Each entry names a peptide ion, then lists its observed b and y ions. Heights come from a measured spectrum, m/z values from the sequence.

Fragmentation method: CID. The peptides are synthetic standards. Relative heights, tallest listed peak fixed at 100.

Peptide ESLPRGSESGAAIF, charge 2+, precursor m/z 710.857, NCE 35
217.082	1	b2
279.170	5	y2
330.166	1	b3
350.207	1	y3
364.190	1	b7++
421.245	1	y4
427.219	1	b4
478.266	1	y5
500.738	1	b10++
536.257	4	b11++
546.278	5	y11++
565.298	3	y6
571.775	72	b12++
583.320	2	b5
602.820	3	y12++
628.318	100	b13++
640.341	1	b6
646.336	1	y13++
694.341	1	y7
727.373	1	b7
781.373	1	y8
838.394	2	y9
856.416	4	b8
943.448	2	b9
994.495	1	y10
1000.469	1	b10
1071.506	6	b11
1091.548	5	y11
1142.544	25	b12
1204.632	1	y12
1255.628	1	b13

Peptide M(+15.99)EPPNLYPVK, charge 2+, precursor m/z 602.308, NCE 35
246.181	3	y2
277.085	20	b2
310.194	2	y5++
343.234	11	y3
367.216	1	y6++
374.138	3	b3
415.742	1	y7++
464.269	48	y8++
471.191	4	b4
506.297	13	y4
585.234	26	b5
619.381	3	y5
698.318	9	b6
733.424	3	y6
830.477	7	y7
861.381	12	b7
927.530	100	y8
958.434	2	b8
1056.572	3	y9
1057.502	5	b9

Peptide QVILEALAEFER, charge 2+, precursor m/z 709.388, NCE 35
228.134	7	b2
304.162	10	y2
341.218	14	b3
418.219	1	y7++
451.230	40	y3
454.302	6	b4
539.282	8	y9++
580.273	59	y4
583.345	14	b5
595.824	6	y10++
645.359	1	y11++
651.310	100	y5
654.382	16	b6
764.394	47	y6
767.466	33	b7
835.431	69	y7
838.503	25	b8
964.473	54	y8
967.546	15	b9
1077.557	40	y9
1114.614	9	b10
1190.642	44	y10
1243.657	8	b11
1289.710	1	y11

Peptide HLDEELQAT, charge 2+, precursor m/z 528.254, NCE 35
191.103	6	y2
248.114	1	b4++
251.150	1	b2
312.635	1	b5++
319.161	4	y3
366.177	1	b3
369.177	7	b6++
432.245	2	y4
433.206	25	b7++
468.725	100	b8++
495.220	1	b4
561.288	1	y5
624.262	5	b5
690.330	1	y6
737.346	11	b6
805.357	1	y7
865.405	33	b7
918.441	1	y8
936.442	13	b8